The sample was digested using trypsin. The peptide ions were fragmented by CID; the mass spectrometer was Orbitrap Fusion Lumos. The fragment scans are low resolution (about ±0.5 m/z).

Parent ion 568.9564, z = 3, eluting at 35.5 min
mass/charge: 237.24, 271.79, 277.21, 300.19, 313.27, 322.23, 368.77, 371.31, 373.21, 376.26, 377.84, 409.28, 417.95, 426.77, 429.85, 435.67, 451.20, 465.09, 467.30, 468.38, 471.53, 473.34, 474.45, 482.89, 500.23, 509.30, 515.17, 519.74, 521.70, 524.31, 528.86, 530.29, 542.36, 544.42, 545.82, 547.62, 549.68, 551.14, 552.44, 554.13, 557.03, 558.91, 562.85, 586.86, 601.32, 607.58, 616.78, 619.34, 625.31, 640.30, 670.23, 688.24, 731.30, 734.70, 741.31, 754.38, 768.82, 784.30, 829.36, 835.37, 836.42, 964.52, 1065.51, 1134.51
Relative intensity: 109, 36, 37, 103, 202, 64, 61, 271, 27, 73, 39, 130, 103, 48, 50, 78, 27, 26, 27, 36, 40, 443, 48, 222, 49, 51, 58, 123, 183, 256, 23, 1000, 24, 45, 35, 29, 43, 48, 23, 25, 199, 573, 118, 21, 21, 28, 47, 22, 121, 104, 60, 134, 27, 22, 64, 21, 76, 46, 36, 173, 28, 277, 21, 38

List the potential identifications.
[TMT6plex]-GLNSSFETS[Phospho]PK[TMT6plex] (firm)

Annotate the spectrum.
[(473.34, "y2"), (964.52, "b7"), (371.31, "y4^2+"), (524.31, "b8-18^2+"), (482.89, "b7^2+"), (835.37, "b6"), (688.24, "b5"), (409.28, "b6-18^2+"), (562.85, "precursor-18^3+"), (237.24, "y2^2+"), (640.30, "y3"), (435.67, "y5^2+"), (376.26, "y1"), (741.31, "y4"), (322.23, "y4-98^2+"), (509.30, "y6^2+"), (474.45, "y2 M+1"), (1134.51, "b9-98"), (271.79, "y3-98^2+"), (836.42, "b6 M+1"), (542.36, "y3-98"), (601.32, "b4"), (1065.51, "b8")]

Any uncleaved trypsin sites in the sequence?
Zero.